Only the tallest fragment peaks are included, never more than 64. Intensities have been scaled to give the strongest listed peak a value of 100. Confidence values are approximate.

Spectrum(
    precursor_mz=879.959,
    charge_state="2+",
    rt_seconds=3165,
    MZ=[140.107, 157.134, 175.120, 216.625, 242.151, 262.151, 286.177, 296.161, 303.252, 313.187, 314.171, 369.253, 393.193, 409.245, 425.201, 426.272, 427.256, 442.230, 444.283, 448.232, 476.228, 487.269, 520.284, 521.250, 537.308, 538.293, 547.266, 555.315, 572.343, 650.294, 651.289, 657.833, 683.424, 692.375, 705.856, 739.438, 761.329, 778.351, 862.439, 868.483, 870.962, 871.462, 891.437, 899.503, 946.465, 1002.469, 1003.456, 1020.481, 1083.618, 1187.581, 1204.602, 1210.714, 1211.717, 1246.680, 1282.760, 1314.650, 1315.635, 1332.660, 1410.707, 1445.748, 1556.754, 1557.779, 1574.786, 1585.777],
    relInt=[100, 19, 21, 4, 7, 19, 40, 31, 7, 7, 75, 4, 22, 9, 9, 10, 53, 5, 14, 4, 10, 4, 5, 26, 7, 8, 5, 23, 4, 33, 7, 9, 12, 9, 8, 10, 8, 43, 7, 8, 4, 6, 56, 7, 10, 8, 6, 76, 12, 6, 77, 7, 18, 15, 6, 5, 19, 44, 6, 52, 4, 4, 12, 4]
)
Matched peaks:
157.134 a1
175.120 y1
242.151 internal LQ
262.151 y2
286.177 a2
296.161 b2-H2O
313.187 internal QK[Propionyl]
314.171 b2
393.193 y3
409.245 b3-H2O
426.272 internal LQK[Propionyl]
427.256 b3
442.230 internal QK[Propionyl]E
521.250 y4
537.308 b4-H2O
538.293 b4-NH3
555.315 b4
650.294 y5
657.833 y10-H2O++
739.438 b5
761.329 y6-NH3
778.351 y6
868.483 b6
891.437 y7
1002.469 y8-H2O
1003.456 y8-NH3
1020.481 y8
1187.581 y9-NH3
1204.602 y9
1314.650 y10-H2O
1315.635 y10-NH3
1332.660 y10
1445.748 y11
1574.786 y12
Suggested sequence: K[Propionyl]ELQK[Propionyl]ELQEQMSR, 0.65; or [Propionyl]-KELQK[Propionyl]ELQEQMSR, 0.25
The site of the modification is ambiguous.
Protein: eIF5-mimic protein 2 (BZW1, Q7L1Q6)
Position in protein: 255-267
Protein's organism: Homo sapiens
Precursor neutral mass: 1757.903 Da

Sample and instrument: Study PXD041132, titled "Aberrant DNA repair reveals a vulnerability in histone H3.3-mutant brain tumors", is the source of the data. Material from Homo sapiens was analysed. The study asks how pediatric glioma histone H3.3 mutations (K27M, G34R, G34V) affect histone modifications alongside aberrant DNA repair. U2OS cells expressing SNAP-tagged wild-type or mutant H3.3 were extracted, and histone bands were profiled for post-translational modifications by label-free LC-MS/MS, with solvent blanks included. Conditions of this sample: strain: U2OS; material: cells (histone gel bands from total extract). Protease used: trypsin. Run on Q Exactive HF, fragmented with HCD.